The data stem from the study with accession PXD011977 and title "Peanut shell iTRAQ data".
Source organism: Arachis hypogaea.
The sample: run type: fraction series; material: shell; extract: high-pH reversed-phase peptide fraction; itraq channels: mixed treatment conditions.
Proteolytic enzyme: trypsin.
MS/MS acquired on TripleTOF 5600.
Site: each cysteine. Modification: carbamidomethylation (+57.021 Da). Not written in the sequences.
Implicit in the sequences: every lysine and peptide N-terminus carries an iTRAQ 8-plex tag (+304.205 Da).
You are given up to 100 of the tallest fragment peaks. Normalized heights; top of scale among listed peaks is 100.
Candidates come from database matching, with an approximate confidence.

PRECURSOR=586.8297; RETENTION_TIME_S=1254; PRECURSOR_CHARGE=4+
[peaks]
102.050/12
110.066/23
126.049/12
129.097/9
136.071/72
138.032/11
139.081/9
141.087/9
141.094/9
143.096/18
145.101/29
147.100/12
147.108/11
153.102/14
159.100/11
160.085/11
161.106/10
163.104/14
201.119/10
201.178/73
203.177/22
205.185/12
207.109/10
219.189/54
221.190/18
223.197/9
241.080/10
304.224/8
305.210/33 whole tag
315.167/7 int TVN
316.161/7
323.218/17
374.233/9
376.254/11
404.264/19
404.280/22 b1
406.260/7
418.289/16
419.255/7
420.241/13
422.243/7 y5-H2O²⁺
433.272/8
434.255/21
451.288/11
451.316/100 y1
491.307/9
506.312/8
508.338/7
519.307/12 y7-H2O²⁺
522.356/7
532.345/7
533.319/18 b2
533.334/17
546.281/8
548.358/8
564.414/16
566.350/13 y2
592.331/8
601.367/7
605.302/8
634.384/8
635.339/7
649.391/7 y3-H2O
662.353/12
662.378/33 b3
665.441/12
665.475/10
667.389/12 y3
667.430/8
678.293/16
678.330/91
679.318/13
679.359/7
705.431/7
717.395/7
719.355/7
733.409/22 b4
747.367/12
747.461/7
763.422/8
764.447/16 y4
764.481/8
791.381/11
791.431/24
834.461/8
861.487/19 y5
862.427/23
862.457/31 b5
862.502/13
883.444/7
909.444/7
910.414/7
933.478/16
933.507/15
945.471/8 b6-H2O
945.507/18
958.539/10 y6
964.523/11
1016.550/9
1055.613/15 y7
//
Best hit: VEEAETVNIPPPPTDK
P(correct): 0.99
Modifications: only the fixed ones | Molecular formula: C90[13C]14H170N24[15N]2O34 | Calculated monoisotopic mass: 2343.2783 Da | Explained intensity: 25% | Backbone bonds with an ion: 12 of 15 | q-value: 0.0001 | Precursor neutral mass: 2343.290 Da